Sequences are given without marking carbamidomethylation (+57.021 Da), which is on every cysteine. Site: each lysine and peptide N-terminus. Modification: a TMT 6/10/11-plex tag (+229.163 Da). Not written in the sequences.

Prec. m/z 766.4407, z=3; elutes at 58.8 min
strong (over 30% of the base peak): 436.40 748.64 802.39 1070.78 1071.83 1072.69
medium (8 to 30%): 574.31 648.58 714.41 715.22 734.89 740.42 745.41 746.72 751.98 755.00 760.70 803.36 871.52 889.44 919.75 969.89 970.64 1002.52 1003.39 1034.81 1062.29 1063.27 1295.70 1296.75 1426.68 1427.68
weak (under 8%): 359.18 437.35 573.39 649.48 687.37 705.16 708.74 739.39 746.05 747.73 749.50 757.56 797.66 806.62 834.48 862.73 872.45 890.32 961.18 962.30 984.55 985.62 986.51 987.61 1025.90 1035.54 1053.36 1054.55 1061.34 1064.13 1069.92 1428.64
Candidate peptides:
- ETNLDSLPLVD(me)THSKR (prob. 55%)
- ETNLDSLPLVDTHSKR(me) (prob. 25%)
Neutral mass: 2296.300 Da
Interpreted peaks, assuming the first:
748.64  y11^2
802.39  b5
648.58  y9^2
760.70  prec-H2O^3
1062.29  b15^2
1002.52  b7
803.36  b5 13C
871.52  b6-H2O
889.44  b6
1003.39  b7 13C
574.31  b3
919.75  y14^2
969.89  y15^2
1295.70  y9
359.18  b1
986.51  y6
687.37  b4
862.73  y13^2
984.55  b7-H2O
890.32  b6 13C
961.18  y15-H2O^2
985.62  b7-H2O 13C
705.16  y10^2
987.61  y6 13C

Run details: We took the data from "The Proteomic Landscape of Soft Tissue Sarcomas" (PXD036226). Derived from Homo sapiens. Experimental condition: material: formalin-fixed paraffin-embedded tumour tissue; clinical group: soft tissue sarcoma; mixed: 10 sarcoma patient samples plus pooled reference; fraction: high-pH fraction 04. The proteins had been digested by trypsin. Spectra were recorded on Orbitrap Fusion Lumos using CID fragmentation. Low-resolution MS/MS; allow 0.5 m/z on fragment masses.